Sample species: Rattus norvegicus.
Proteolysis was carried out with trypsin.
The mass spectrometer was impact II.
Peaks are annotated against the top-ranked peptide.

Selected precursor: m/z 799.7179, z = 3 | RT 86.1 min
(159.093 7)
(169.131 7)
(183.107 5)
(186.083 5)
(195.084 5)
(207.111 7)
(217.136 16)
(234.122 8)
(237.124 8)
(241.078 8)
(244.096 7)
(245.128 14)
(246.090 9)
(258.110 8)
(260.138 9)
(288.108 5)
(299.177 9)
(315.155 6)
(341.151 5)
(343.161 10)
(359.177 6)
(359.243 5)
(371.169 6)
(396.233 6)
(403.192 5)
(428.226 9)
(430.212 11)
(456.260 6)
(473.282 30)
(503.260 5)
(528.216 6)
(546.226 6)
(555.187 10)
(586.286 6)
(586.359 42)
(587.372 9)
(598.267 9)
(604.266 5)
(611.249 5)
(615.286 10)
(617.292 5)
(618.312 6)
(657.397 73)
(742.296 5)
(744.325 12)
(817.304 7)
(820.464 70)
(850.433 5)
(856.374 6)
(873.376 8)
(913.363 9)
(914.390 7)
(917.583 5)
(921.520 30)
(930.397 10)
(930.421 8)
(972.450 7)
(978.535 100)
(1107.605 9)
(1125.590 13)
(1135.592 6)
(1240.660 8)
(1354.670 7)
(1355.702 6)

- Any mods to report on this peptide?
  No modifications to list.

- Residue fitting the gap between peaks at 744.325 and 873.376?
  Taking the difference yields 129.051, in agreement with glutamate (E), residue mass 129.043.

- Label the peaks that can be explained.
  978.535 -> y9; 657.397 -> y6; 820.464 -> y7; 586.359 -> y5; 921.520 -> y8; 473.282 -> y4; 217.136 -> a2; 245.128 -> b2; 1125.590 -> y10; 744.325 -> b7; 430.212 -> b4; 615.286 -> b6; 343.161 -> internal IDN; 930.397 -> b9; 913.363 -> b9-NH3; 1107.605 -> y10-H2O; 598.267 -> b6-NH3; 246.090 -> internal MN; 873.376 -> b8; 258.110 -> internal QE; 1354.670 -> y12; 456.260 -> y4-NH3; 371.169 -> internal NAGQ; 359.177 -> b3; 359.243 -> y3

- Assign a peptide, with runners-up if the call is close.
  IMNAGQEEGIDNFGTYALNALR
Match probability: 0.99